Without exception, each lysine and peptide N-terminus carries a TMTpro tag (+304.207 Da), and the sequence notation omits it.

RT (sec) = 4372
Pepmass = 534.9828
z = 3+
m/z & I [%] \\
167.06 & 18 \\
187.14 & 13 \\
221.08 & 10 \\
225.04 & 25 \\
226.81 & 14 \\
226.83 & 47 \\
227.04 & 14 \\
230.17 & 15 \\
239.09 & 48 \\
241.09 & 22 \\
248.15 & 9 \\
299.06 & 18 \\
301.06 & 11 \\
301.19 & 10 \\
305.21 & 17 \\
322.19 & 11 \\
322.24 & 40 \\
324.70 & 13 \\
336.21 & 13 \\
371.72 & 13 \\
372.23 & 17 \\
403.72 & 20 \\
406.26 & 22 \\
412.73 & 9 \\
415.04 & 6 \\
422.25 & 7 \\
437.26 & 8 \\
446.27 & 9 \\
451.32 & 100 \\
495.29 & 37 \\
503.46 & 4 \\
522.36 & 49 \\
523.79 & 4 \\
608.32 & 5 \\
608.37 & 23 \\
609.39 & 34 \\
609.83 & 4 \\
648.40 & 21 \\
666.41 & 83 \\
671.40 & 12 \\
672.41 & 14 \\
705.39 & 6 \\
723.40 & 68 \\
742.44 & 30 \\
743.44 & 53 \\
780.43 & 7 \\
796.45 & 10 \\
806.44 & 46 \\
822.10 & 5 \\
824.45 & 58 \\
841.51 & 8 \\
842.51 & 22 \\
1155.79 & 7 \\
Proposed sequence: W[Trp->Kynurenin]LDTLGSAK 90%
Elemental formula: C60[13C]14H121N13[15N]4O21; Intensity explained: 48%; Backbone bonds with an ion: 8 of 8; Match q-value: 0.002
Fragment matches: y1 = 451.32, y2 = 522.36, y3 = 609.39, y4 = 666.41, b1 = 495.29, b2 = 608.37, b3 = 723.40, b4 = 824.45, y4-18 = 648.40, y4-18^2 = 324.70, b3-18 = 705.39, b4-18 = 806.44, a4 = 796.45, whole tag = 305.21

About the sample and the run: The proteins were cleaved with trypsin. Instrument: Orbitrap Fusion Lumos.